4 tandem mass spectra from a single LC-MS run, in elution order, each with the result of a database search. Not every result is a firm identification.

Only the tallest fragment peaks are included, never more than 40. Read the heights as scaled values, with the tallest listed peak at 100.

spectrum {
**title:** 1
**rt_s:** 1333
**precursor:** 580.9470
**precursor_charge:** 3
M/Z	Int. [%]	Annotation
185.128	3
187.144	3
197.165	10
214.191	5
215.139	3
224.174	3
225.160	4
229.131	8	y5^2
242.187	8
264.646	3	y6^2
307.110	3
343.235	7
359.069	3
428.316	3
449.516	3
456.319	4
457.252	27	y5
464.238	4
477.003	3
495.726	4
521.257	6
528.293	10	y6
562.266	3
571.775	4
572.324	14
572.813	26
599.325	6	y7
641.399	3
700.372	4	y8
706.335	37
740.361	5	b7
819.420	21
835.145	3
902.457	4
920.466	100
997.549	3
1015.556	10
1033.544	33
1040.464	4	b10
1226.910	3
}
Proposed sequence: KGPQEAEQGDTAAPAGGR via the M+1 peak
Confidence: 0.90
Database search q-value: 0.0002

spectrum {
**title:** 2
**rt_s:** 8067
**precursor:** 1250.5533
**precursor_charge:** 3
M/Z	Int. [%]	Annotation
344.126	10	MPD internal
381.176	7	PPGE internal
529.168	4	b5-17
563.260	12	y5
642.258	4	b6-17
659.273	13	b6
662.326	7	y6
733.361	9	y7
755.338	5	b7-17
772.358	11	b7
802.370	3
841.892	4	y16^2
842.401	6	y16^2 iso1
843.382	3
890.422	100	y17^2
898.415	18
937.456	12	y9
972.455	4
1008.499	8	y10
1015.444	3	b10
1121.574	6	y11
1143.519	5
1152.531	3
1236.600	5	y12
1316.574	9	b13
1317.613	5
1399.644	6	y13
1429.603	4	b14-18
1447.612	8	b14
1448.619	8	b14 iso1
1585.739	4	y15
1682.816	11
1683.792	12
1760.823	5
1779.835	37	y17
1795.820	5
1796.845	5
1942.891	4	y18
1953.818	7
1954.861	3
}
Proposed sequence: QADC[+57.0215]ALLGGETAEMPDM[+15.9949]YPPGEYDLAGFAVGAMER via the M+1 peak
Confidence: 0.80
Not ruled out: QADC[+57.0215]ALLGGETAEM[+15.9949]PDMYPPGEYDLAGFAVGAMER via the M+1 peak 0.05
Localization is not certain.

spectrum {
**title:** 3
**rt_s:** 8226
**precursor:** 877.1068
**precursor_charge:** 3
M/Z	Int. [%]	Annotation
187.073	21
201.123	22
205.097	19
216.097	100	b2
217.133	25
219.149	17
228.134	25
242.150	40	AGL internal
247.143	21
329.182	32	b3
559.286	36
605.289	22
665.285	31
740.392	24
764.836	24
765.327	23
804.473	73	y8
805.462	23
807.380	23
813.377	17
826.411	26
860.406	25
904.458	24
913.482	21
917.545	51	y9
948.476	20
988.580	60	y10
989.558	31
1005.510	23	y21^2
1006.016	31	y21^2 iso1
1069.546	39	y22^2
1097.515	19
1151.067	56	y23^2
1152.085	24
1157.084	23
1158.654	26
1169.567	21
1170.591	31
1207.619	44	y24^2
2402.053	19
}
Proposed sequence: TNLYQDDAVTGEAAGLALGLVMLGSK with a sodium ion in place of a proton (+21.982 Da) (unlocalised)
Confidence: 0.40

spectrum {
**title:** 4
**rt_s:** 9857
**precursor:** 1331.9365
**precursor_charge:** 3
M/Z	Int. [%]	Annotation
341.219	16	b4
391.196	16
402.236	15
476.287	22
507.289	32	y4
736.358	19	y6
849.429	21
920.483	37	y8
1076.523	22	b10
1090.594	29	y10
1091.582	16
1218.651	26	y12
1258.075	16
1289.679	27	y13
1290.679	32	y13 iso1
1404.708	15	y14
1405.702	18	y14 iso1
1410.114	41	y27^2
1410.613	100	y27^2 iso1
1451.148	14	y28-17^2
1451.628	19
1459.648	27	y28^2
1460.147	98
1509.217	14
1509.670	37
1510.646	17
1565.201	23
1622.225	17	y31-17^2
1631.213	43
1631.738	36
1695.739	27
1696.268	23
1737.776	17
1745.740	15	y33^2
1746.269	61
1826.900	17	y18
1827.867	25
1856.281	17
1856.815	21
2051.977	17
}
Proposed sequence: GILGYTEDQVVSCDFNSDSHSSTFDAGAGIALNDNFVK
Confidence: 0.90
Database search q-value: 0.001

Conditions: Sample from Cricetulus griseus. Proteins were proteolysed with trypsin. Instrument = Orbitrap Eclipse; fragmentation = HCD.